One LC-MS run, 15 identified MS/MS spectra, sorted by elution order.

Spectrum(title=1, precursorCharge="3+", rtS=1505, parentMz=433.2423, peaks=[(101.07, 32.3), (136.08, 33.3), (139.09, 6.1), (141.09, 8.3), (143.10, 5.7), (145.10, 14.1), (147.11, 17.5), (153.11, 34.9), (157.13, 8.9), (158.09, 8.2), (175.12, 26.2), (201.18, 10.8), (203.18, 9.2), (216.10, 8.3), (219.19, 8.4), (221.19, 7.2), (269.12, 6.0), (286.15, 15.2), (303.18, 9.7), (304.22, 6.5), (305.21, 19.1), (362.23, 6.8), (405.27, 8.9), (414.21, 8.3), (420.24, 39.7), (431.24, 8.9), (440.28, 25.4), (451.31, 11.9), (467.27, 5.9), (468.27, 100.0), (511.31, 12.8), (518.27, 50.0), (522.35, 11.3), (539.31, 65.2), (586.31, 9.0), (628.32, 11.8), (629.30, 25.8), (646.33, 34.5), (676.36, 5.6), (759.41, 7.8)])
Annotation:
mz,ion
175.12,y1 +R
303.18,y2 +Q
431.24,y3 +Q
518.27,y4 +S
646.33,y5 +Q
759.41,y6 +L
468.27,b1 +[iTRAQ8plex]-Y
539.31,b2 +A
158.09,y1-NH3
286.15,y2-NH3
414.21,y3-NH3
628.32,y5-H2O
629.30,y5-NH3
440.28,a1
511.31,a2
216.10,internal QS
101.07,Imm-Q
136.08,Imm-Y
Ranking: {"[iTRAQ8plex]-YALQSQQR": "99%"}
Intensity explained: 65%
Backbone bonds with an ion: 7 of 7
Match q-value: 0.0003

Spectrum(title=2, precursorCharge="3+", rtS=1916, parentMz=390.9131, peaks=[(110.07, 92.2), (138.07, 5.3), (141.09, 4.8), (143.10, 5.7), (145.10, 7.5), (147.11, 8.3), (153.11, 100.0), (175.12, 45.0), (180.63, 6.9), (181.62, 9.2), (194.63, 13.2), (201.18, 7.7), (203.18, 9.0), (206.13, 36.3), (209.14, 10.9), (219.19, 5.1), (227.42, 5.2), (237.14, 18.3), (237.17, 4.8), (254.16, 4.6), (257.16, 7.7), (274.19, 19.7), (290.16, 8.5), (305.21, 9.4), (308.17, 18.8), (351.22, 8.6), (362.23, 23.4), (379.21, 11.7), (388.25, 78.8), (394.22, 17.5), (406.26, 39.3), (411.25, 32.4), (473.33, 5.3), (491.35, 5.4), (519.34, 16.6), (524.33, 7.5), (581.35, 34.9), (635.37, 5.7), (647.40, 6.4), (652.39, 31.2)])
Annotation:
mz,ion
175.12,y1 +R
274.19,y2 +V
411.25,y3 +H
206.13,y3++
524.33,y4 +L
581.35,y5 +G
652.39,y6 +A
406.26,b1 +[iTRAQ8plex]-T
519.34,b2 +L
647.40,b4 +AG
257.16,y2-NH3
394.22,y3-NH3
635.37,y6-NH3
491.35,a2
209.14,internal HV-CO
237.14,internal HV
308.17,internal GLH
379.21,internal AGLH
110.07,Imm-H
Ranking: {"[iTRAQ8plex]-TLAGLHVR": "99%"}
Intensity explained: 58%
Backbone bonds with an ion: 7 of 7
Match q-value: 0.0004

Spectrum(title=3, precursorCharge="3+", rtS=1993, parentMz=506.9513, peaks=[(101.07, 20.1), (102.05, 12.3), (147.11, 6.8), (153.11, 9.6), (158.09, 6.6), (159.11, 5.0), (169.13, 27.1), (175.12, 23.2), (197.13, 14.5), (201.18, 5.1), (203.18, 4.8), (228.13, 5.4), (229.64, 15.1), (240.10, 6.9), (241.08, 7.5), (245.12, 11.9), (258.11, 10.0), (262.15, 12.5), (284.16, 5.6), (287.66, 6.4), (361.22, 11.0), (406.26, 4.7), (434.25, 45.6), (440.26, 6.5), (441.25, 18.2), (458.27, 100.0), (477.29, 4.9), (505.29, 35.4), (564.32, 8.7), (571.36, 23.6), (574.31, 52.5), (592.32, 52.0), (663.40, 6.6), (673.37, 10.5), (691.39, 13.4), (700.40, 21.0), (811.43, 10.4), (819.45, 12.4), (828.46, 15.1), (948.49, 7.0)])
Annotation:
mz,ion
175.12,y1 +R
262.15,y2 +S
361.22,y3 +V
458.27,y4 +P
229.64,y4++
571.36,y5 +I
700.40,y6 +E
828.46,y7 +Q
434.25,b1 +[iTRAQ8plex]-E
505.29,b2 +A
592.32,b3 +S
691.39,b4 +V
819.45,b5 +Q
948.49,b6 +E
158.09,y1-NH3
245.12,y2-NH3
440.26,y4-H2O
441.25,y4-NH3
811.43,y7-NH3
574.31,b3-H2O
673.37,b4-H2O
406.26,a1
477.29,a2
564.32,a3
663.40,a4
169.13,internal PV-CO
197.13,internal PV
228.13,internal VQ
240.10,internal QE-H2O
258.11,internal QE
284.16,internal PVS
101.07,Imm-Q
102.05,Imm-E
Ranking: {"[iTRAQ8plex]-EASVQEIPVSR": "99%"}
Intensity explained: 93%
Backbone bonds with an ion: 10 of 10
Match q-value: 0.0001

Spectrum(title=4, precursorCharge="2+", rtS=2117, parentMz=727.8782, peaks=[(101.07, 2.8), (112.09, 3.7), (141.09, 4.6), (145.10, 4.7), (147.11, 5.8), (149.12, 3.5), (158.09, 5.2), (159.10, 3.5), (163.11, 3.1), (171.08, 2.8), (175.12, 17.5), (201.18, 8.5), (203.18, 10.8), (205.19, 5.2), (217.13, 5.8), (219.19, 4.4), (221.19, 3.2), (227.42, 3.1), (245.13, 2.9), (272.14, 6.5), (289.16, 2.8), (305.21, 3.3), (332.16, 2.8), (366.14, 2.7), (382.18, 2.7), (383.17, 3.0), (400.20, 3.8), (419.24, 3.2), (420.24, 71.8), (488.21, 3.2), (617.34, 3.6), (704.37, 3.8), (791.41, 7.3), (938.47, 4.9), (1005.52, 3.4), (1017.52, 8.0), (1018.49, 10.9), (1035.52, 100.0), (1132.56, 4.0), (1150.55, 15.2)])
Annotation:
mz,ion
175.12,y1 +R
289.16,y2 +N
617.34,y5 +SLQ
704.37,y6 +S
791.41,y7 +S
938.47,y8 +F
1035.52,y9 +P
420.24,b1 +[iTRAQ8plex]-D
158.09,y1-NH3
272.14,y2-NH3
400.20,y3-NH3
1017.52,y9-H2O
1018.49,y9-NH3
217.13,internal PF-CO
245.13,internal PF
332.16,internal PFS
101.07,Imm-Q
112.09,Imm-R-NH3
305.21,whole tag
Ranking: {"[iTRAQ8plex]-DPFSSSLQNR": "99%"}
Intensity explained: 73%
Backbone bonds with an ion: 7 of 9
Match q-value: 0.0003

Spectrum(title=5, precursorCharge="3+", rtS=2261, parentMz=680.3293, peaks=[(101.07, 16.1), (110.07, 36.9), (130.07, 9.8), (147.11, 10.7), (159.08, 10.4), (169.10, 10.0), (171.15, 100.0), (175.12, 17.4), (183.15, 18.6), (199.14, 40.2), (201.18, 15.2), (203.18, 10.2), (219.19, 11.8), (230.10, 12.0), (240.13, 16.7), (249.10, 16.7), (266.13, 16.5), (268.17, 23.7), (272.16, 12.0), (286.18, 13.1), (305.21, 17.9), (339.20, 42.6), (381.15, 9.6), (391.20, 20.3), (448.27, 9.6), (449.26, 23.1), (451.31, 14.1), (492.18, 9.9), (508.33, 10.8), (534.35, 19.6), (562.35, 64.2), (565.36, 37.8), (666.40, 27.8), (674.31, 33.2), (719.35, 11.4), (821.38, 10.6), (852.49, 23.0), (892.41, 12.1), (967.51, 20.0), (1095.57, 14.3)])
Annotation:
mz,ion
175.12,y1 +R
391.20,y3 +SE
674.31,y6 +PAD
821.38,y7 +F
892.41,y8 +A
449.26,b2 +[iTRAQ8plex]-SG
562.35,b3 +L
534.35,a3
268.17,internal GLP
Ranking: {"[iTRAQ8plex]-SGLPC[Carbamidomethyl]AGAEAFPADSER": "90%"}
Intensity explained: 26%
Backbone bonds with an ion: 7 of 16
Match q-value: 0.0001

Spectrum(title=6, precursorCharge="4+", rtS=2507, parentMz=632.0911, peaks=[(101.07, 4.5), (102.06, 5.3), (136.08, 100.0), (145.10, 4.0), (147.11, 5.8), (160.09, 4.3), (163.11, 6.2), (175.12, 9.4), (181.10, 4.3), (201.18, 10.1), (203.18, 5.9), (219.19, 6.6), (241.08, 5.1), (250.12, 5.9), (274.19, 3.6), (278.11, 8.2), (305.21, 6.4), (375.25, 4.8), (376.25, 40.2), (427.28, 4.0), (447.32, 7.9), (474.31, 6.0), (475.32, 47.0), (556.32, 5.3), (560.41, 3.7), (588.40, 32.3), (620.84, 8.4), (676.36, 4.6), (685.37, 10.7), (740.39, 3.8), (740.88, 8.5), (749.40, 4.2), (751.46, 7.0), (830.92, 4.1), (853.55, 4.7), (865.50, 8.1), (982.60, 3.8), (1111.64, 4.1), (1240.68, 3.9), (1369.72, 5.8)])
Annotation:
mz,ion
175.12,y1 +R
274.19,y2 +V
853.55,y4 +FK[iTRAQ8plex]
427.28,y4++
982.60,y5 +E
1111.64,y6 +E
556.32,y6++
1240.68,y7 +E
620.84,y7++
1369.72,y8 +E
685.37,y8++
749.40,y9++ +Q
830.92,y10++ +Y
376.25,b1 +[iTRAQ8plex]-A
475.32,b2 +V
588.40,b3 +L
751.46,b4 +Y
865.50,b5 +N
676.36,y8-H2O++
740.39,y9-H2O++
740.88,y9-NH3++
447.32,a2
560.41,a3
250.12,internal YN-CO
278.11,internal YN
101.07,Imm-Q
102.06,Imm-E
136.08,Imm-Y
305.21,whole tag
Ranking: {"[iTRAQ8plex]-AVLYNYQEEEEFK[iTRAQ8plex]VR": "99%"}
Intensity explained: 85%
Backbone bonds with an ion: 13 of 14
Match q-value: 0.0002

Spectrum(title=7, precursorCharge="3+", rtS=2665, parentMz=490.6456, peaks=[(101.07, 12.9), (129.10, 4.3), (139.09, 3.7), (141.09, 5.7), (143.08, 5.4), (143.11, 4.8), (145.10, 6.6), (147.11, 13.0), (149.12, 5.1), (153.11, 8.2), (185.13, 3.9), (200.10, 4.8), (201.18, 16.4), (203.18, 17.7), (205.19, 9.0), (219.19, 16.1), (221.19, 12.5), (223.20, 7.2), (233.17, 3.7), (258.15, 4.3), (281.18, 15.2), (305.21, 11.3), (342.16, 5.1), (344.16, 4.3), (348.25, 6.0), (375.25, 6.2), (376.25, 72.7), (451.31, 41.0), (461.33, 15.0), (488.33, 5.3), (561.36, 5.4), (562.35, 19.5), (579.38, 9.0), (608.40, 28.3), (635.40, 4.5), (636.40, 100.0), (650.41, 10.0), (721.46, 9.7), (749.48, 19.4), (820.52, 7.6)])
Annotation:
mz,ion
451.31,y1 +K[iTRAQ8plex]
579.38,y2 +Q
650.41,y3 +A
721.46,y4 +A
376.25,b1 +[iTRAQ8plex]-A
636.40,b3 +LF
749.48,b4 +L
820.52,b5 +A
562.35,y2-NH3
348.25,a1
461.33,a2
608.40,a3
143.08,internal AA
185.13,internal LA
200.10,internal AQ
101.07,Imm-Q
Ranking: {"[iTRAQ8plex]-ALFLAAQK[iTRAQ8plex]": "99%"}
Intensity explained: 65%
Backbone bonds with an ion: 6 of 7
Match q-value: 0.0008

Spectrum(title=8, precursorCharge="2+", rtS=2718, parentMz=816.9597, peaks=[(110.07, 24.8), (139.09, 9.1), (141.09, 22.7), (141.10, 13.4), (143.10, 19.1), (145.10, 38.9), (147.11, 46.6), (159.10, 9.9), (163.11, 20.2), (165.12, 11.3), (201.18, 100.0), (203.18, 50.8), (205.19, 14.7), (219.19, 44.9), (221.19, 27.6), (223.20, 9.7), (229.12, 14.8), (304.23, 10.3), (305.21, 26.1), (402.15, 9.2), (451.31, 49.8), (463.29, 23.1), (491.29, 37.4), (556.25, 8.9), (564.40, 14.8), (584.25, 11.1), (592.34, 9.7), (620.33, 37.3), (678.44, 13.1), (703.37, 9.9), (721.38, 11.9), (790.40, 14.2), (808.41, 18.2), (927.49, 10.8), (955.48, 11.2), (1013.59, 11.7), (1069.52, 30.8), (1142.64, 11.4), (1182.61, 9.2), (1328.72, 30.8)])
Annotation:
mz,ion
451.31,y1 +K[iTRAQ8plex]
564.40,y2 +L
678.44,y3 +N
1013.59,y6 +TSF
1142.64,y7 +E
491.29,b1 +[iTRAQ8plex]-W
620.33,b2 +E
721.38,b3 +T
808.41,b4 +S
955.48,b5 +F
1069.52,b6 +N
1182.61,b7 +L
703.37,b3-H2O
790.40,b4-H2O
463.29,a1
592.34,a2
305.21,whole tag
Ranking: {"[iTRAQ8plex]-WETSFNLK[iTRAQ8plex]": "99%"}
Intensity explained: 38%
Backbone bonds with an ion: 7 of 7
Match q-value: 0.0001

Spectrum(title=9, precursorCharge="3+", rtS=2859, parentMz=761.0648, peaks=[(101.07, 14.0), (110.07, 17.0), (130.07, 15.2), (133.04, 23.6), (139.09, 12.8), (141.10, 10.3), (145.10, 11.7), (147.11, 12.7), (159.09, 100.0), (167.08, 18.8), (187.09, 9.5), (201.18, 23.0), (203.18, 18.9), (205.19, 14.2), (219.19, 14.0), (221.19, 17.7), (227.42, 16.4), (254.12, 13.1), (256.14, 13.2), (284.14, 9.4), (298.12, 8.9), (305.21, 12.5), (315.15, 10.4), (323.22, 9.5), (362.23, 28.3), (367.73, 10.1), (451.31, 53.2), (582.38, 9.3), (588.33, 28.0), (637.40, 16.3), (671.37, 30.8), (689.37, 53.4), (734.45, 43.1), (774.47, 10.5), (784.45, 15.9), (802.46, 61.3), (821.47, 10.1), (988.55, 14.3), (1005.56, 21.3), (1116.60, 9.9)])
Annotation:
mz,ion
451.31,y1 +K[iTRAQ8plex]
637.40,y2 +W
734.45,y3 +P
367.73,y3++
821.47,y4 +S
1005.56,y6 +PS
362.23,b1 +[iTRAQ8plex]-G
588.33,b3 +PE
689.37,b4 +T
802.46,b5 +L
988.55,b6 +W
1116.60,b7 +Q
671.37,b4-H2O
784.45,b5-H2O
256.14,internal PW-CO
284.14,internal PW
315.15,internal WQ
101.07,Imm-Q
133.04,Imm-C(cam)
159.09,Imm-W
Ranking: {"[iTRAQ8plex]-GPETLWQC[Carbamidomethyl]PSSPWK[iTRAQ8plex]": "99%"}
Intensity explained: 67%
Backbone bonds with an ion: 11 of 13
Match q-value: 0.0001

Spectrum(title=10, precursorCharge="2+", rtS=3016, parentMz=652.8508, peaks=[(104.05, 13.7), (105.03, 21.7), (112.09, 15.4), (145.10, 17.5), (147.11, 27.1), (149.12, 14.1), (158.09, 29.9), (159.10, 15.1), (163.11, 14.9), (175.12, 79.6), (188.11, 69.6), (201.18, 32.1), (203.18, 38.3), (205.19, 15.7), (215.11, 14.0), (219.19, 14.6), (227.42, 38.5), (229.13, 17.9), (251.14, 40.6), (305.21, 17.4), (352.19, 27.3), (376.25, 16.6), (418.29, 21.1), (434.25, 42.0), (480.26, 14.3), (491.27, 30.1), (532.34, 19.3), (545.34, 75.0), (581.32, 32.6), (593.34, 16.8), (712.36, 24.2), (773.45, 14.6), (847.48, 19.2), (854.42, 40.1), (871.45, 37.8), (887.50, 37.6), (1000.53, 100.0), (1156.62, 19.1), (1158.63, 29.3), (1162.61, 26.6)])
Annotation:
mz,ion
175.12,y1 +R
480.26,y4 +SFA
593.34,y5 +L
871.45,y7 +FM
434.25,b1 +[iTRAQ8plex]-E
581.32,b2 +F
712.36,b3 +M
158.09,y1-NH3
229.13,y2-NH3
854.42,y7-NH3
104.05,Imm-M
112.09,Imm-R-NH3
305.21,whole tag
Ranking: {"[iTRAQ8plex]-EFMLSFAR": "99%"}
Intensity explained: 32%
Backbone bonds with an ion: 5 of 7
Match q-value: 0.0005
Probable co-eluting peptide: [iTRAQ8plex]-LNLDSIIGR (2+), giving b2 532.34, y5 545.34, y7 773.45, b5 847.48, y8 887.50

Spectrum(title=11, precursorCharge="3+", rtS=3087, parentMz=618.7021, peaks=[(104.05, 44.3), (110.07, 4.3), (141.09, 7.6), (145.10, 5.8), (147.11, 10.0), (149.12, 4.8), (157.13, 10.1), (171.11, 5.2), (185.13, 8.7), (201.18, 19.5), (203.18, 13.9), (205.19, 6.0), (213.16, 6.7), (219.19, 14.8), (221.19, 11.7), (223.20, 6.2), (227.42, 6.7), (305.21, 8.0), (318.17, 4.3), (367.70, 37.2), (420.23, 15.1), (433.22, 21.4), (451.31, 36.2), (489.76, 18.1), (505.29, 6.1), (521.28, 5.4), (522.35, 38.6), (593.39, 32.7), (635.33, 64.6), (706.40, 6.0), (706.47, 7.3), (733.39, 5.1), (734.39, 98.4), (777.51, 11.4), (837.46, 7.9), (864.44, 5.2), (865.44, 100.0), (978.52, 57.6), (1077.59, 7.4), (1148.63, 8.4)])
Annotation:
mz,ion
451.31,y1 +K[iTRAQ8plex]
522.35,y2 +A
593.39,y3 +A
706.47,y4 +L
777.51,y5 +A
420.23,b1 +[iTRAQ8plex]-D
521.28,b2 +T
635.33,b3 +N
734.39,b4 +V
865.44,b5 +M
978.52,b6 +L
1077.59,b7 +V
1148.63,b8 +A
706.40,a4
157.13,internal AL-CO
171.11,internal VA
185.13,internal AL
213.16,internal LV
104.05,Imm-M
305.21,whole tag
Ranking: {"[iTRAQ8plex]-DTNVMLVALAAK[iTRAQ8plex]": "99%"}
Intensity explained: 73%
Backbone bonds with an ion: 11 of 11
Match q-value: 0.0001

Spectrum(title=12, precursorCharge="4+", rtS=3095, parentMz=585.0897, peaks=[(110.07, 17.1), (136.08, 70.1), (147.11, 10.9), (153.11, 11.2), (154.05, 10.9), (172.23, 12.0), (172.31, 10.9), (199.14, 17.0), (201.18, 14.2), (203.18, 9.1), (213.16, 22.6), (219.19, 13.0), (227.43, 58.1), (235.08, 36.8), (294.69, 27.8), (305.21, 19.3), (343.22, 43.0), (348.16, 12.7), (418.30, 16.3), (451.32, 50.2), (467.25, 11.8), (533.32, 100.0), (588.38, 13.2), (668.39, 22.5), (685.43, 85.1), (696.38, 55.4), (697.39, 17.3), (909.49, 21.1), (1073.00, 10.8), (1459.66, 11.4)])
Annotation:
mz,ion
451.32,y1 +K[iTRAQ8plex]
588.38,y2 +H
294.69,y2++
685.43,y3 +P
343.22,y3++
418.30,b1 +[iTRAQ8plex]-L
533.32,b2 +D
696.38,b3 +Y
909.49,b6 +VGG
668.39,a3
199.14,internal VV
213.16,internal LV
235.08,internal SM[Oxidation]
348.16,internal SM[Oxidation]L
110.07,Imm-H
136.08,Imm-Y
Ranking: {"[iTRAQ8plex]-LDYVGGVSM[Oxidation]LVVVPHK[iTRAQ8plex]": "90%"}
Intensity explained: 73%
Backbone bonds with an ion: 7 of 15
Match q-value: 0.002

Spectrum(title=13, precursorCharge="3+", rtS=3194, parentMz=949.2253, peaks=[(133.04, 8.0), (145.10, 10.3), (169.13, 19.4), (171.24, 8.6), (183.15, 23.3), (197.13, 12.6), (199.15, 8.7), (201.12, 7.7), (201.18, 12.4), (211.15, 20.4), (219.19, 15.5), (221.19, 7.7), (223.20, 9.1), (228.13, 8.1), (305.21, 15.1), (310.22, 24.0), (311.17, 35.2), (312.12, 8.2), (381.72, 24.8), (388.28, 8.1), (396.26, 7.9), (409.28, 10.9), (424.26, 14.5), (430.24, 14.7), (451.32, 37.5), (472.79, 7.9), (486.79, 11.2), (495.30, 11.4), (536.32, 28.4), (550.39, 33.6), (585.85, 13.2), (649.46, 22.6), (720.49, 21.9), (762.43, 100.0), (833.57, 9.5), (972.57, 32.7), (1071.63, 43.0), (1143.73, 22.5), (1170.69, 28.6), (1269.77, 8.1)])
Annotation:
mz,ion
451.32,y1 +K[iTRAQ8plex]
550.39,y2 +V
649.46,y3 +V
720.49,y4 +A
833.57,y5 +I
1143.73,y8 +PVN
762.43,b4
381.72,b4++
430.24,b5++ +P
972.57,b6 +I
486.79,b6++
1071.63,b7 +V
536.32,b7++
1170.69,b8 +V
585.85,b8++
1269.77,b9 +V
312.12,b3-H2O
169.13,internal PV-CO
183.15,internal PI-CO
197.13,internal PV
201.12,internal VT
211.15,internal PI
228.13,internal NI
409.28,internal PIVV
133.04,Imm-C(cam)
305.21,whole tag
Ranking: {"[Acetyl]-ASEK[iTRAQ8plex]PIVVVTC[Carbamidomethyl]TAPVNIAVVK[iTRAQ8plex]": "99%"}
Intensity explained: 76%
Backbone bonds with an ion: 12 of 20
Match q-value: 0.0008

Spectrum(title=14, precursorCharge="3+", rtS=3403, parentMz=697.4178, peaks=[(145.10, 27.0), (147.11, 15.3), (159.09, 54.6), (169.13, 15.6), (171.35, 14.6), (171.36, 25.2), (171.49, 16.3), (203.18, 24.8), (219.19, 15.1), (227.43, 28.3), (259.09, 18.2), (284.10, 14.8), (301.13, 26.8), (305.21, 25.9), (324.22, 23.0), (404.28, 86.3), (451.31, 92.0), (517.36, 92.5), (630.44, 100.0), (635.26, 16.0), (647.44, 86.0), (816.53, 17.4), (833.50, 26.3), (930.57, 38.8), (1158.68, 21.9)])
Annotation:
mz,ion
451.31,y1 +K[iTRAQ8plex]
647.44,y3 +PV
324.22,y3++
833.50,y5 +GE
404.28,b1 +[iTRAQ8plex]-V
517.36,b2 +L
630.44,b3 +I
816.53,b4 +W
930.57,b5 +N
1158.68,b7 +LD
159.09,Imm-W
Ranking: {"[iTRAQ8plex]-VLIWNLDVGEPVK[iTRAQ8plex]": "99%"}
Intensity explained: 69%
Backbone bonds with an ion: 9 of 12
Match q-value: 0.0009

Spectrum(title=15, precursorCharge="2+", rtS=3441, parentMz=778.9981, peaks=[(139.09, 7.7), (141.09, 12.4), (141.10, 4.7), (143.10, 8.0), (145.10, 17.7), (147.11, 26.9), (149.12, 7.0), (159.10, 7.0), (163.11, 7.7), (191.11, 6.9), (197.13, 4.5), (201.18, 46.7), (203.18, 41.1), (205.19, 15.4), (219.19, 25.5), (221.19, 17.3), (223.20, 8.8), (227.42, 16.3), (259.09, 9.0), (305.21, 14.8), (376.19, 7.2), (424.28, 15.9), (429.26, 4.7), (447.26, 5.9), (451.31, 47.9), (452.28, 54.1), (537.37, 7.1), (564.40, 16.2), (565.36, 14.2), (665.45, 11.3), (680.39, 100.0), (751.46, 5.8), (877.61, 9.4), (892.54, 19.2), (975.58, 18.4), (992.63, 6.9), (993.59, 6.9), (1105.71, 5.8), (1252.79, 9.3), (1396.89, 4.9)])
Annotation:
mz,ion
451.31,y1 +K[iTRAQ8plex]
564.40,y2 +I
665.45,y3 +T
877.61,y5 +VL
992.63,y6 +D
1105.71,y7 +L
452.28,b1 +[iTRAQ8plex]-F
565.36,b2 +L
680.39,b3 +D
892.54,b5 +VL
993.59,b6 +T
975.58,b6-H2O
424.28,a1
537.37,a2
305.21,whole tag
Ranking: {"[iTRAQ8plex]-FLDVLTIK[iTRAQ8plex]": "99%"}
Intensity explained: 51%
Backbone bonds with an ion: 6 of 7
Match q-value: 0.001

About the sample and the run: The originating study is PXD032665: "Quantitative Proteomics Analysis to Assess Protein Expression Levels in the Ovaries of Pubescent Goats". Sample organism: Capra hircus. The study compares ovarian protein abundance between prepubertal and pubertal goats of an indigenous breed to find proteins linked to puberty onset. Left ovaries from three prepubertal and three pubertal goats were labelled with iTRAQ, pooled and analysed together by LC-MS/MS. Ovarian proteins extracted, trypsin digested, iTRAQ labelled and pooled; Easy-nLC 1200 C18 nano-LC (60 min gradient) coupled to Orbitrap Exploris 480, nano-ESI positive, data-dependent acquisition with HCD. Sample conditions: strain: Anhui white goat; material: ovary; itraq mix: prepubertal and pubertal ovaries. Proteins were subjected to digestion with trypsin.